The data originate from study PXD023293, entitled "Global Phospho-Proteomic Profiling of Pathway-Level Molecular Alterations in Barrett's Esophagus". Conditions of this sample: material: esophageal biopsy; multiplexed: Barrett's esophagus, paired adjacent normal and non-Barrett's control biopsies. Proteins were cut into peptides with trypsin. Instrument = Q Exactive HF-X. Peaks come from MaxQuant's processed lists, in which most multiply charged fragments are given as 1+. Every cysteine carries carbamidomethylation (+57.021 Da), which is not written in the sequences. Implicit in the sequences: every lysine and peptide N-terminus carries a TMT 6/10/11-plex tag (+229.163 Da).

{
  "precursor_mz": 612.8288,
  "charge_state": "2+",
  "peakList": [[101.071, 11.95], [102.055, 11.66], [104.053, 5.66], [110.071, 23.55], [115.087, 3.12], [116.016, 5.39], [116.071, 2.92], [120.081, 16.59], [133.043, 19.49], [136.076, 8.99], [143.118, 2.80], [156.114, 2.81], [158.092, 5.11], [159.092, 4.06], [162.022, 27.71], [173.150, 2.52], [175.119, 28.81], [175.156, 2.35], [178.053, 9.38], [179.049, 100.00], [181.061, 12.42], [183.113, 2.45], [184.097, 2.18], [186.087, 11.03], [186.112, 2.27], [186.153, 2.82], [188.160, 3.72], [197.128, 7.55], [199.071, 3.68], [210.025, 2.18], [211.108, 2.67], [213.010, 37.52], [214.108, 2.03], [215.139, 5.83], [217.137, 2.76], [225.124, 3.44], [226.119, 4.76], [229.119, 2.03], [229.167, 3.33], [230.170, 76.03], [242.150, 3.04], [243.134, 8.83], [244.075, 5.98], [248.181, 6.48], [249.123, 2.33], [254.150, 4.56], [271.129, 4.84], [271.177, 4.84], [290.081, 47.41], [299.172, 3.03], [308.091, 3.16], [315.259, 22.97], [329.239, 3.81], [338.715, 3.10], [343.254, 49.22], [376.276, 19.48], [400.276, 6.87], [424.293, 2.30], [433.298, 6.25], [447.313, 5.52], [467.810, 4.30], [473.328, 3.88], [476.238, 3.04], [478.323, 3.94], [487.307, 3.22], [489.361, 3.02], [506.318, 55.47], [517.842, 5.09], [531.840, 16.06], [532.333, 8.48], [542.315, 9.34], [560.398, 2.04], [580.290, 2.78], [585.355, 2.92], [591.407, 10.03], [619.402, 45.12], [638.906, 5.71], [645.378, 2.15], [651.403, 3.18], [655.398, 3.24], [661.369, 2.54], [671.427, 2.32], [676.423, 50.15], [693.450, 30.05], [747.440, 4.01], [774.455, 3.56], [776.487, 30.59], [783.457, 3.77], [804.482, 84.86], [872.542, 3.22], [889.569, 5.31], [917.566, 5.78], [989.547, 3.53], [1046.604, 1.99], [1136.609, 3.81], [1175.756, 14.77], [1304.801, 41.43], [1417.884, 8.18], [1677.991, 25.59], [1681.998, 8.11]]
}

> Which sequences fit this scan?
IYLGQLEC (near certain)

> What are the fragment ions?
immonium Q 101.071, immonium E 102.055, immonium C(cam) 133.043, immonium Y 136.076, y1+ 179.049, cleaved tag 230.170, y2-H2O+ 290.081, internal LGQ 299.172, y2+ 308.091, a1+ 315.259, b1+ 343.254, a2+ 478.323, b2+ 506.318, a3+ 591.407, b3+ 619.402, b4+ 676.423, a5+ 776.487, b5+ 804.482, a6+ 889.569, b6+ 917.566, b7+ 1046.604